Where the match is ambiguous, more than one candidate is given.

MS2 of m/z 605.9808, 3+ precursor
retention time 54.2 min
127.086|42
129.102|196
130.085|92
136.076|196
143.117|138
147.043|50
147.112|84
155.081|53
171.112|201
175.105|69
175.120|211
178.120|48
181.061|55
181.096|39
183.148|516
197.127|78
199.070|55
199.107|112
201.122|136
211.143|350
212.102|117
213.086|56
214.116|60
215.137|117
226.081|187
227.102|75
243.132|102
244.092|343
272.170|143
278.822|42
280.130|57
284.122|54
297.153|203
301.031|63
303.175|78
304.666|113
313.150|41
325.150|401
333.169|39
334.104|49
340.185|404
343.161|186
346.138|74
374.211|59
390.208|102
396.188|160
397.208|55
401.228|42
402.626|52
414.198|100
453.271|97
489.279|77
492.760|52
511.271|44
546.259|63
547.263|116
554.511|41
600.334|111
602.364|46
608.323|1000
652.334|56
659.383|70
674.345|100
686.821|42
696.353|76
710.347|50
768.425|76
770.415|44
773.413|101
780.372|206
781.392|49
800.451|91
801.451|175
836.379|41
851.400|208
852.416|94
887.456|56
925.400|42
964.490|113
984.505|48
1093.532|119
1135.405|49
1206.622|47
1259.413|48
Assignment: ENVAVPLELAGDPHAGAR - confident, 99%
Modified residues: none
Elemental formula: C78H126N24O26
Calculated mass: 1814.9275 Da
Error: -3.8 ppm
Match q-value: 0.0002
From protein: Putative transporter subunit: ATP-binding component of ABC superfamily (ybbA, A0A0K2G6Z6)
Neutral mass: 1814.921 Da
What each peak is: 175.120 y1+ | 303.175 y3+ | 374.211 y4+ | 511.271 y5+ | 608.323 y6+ | 304.666 y6++ | 780.372 y8+ | 851.400 y9+ | 964.490 y10+ | 1093.532 y11+ | 547.263 y11++ | 1206.622 y12+ | 652.334 y13++ | 244.092 b2+ | 343.161 b3+ | 414.198 b4+ | 226.081 b2-H2O+ | 325.150 b3-H2O+ | 396.188 b4-H2O+ | 340.185 internal PLE | 453.271 internal PLEL

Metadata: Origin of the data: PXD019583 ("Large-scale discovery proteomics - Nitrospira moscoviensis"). The sample is from Nitrospira moscoviensis. For digestion, trypsin was used. The measurements were made on Q Exactive.